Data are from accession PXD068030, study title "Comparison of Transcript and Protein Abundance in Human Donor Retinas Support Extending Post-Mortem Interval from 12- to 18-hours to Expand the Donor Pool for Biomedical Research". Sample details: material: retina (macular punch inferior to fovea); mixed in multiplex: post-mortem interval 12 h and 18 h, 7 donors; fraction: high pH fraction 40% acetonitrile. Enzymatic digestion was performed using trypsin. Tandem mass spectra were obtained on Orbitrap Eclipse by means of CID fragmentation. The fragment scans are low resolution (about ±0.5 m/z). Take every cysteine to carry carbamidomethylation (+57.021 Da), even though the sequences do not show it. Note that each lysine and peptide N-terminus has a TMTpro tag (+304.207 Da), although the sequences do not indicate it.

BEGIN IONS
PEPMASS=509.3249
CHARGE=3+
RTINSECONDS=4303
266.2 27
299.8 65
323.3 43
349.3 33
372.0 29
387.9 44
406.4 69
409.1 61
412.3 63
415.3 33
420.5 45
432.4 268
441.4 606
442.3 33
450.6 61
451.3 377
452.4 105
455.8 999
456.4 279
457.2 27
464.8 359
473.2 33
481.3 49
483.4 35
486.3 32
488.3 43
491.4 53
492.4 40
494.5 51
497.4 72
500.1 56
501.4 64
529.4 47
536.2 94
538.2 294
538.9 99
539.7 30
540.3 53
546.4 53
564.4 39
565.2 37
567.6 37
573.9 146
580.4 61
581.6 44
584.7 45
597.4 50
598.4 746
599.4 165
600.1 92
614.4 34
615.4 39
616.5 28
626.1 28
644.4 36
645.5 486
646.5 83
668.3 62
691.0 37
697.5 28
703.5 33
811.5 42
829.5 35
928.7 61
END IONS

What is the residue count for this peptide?
Length: 8 residues.

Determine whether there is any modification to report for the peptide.
No, none to report.

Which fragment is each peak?
y1 +K: 451.3
y2 +F: 598.4
y3 +V: 697.5
y5^2 +PS: 441.4
b2 +LQ: 546.4
b3 +V: 645.5
b5 +PS: 829.5
b6 +V: 928.7
b6^2: 464.8
b7^2 +F: 538.2
y5-H2O^2: 432.4
b6-H2O^2: 455.8
y1 isotope: 452.4
y2 isotope: 599.4
b3 isotope: 646.5

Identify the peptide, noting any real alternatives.
#1 LQVPSVFK (prob. 0.98)

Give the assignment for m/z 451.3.
m/z 451.3 is due to y1, that is, the last residue (K), charge 1+.

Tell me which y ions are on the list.
y1, y2, y3 and y5.

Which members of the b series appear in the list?
b2, b3, b5, b6 and b7.